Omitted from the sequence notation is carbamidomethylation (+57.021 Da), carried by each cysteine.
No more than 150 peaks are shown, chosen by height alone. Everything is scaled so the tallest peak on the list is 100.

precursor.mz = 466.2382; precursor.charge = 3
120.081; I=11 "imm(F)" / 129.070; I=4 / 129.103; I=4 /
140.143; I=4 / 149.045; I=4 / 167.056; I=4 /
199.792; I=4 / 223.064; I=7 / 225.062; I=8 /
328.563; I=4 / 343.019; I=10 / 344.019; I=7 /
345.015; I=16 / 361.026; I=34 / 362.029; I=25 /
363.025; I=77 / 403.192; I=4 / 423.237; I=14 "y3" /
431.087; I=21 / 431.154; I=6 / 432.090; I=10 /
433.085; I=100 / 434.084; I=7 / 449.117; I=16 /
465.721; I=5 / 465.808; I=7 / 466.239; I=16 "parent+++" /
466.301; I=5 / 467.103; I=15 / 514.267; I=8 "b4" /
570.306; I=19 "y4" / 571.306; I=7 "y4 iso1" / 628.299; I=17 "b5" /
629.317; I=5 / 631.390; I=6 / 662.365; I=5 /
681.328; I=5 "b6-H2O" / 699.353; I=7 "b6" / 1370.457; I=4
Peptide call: RELDNAQFFTR
P(correct): 0.99
Lower-ranked matches: none in contention
Modifications: none; Monoisotopic mass: 1395.6895 Da; Mass error: +2.3 ppm; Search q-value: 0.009; Measured neutral mass: 1395.693 Da

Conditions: Cleavage enzyme: trypsin. Spectra were acquired by HCD fragmentation; the instrument was LTQ Orbitrap Elite.